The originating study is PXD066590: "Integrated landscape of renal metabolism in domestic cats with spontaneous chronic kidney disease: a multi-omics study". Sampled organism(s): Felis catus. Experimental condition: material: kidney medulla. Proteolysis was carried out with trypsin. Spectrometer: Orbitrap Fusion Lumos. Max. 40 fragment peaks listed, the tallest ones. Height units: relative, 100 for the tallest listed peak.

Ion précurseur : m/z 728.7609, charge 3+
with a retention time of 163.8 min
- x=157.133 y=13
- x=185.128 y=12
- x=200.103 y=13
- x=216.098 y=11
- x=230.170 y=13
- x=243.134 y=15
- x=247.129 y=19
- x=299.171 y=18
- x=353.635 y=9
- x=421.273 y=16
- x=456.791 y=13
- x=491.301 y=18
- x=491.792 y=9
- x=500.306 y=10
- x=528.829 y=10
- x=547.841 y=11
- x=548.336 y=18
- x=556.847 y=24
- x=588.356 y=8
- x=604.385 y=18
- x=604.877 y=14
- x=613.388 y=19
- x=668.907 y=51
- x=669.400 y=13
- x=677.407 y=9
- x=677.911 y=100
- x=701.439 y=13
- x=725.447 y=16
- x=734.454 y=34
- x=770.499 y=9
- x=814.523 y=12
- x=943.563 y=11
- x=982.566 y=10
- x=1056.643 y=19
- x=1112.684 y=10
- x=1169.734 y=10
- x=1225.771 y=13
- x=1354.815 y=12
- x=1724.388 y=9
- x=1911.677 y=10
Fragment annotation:
  247.13 y2+
  943.56 y16++
  200.10 b2+
  299.17 b3+
  500.31 b7++
  1112.68 b8+
  556.85 b8++
  1225.77 b9+
  613.39 b9++
  1354.82 b10+
  677.91 b10++
  734.45 b11++
  491.30 b7-H2O++
  491.79 b7-NH3++
  547.84 b8-H2O++
  548.34 b8-NH3++
  604.39 b9-H2O++
  604.88 b9-NH3++
  668.91 b10-H2O++
  669.40 b10-NH3++
  725.45 b11-H2O++
  157.13 internal AL-CO
  185.13 internal AL
  216.10 internal SGA
  243.13 internal EL
  588.36 internal TK[TMT6plex]E
  701.44 internal ITK[TMT6plex]E
  230.17 whole tag
Peptide call: QAVITK[TMT6plex]ELIEIISGAAALD
P(correct): 90%
Other contenders: none
Molecular formula: C95[13C]4H171N22[15N]O31
Monoisotopic mass: 2183.2616 Da
Precursor mass error: -0.3 ppm
Bond coverage: 8 of 18
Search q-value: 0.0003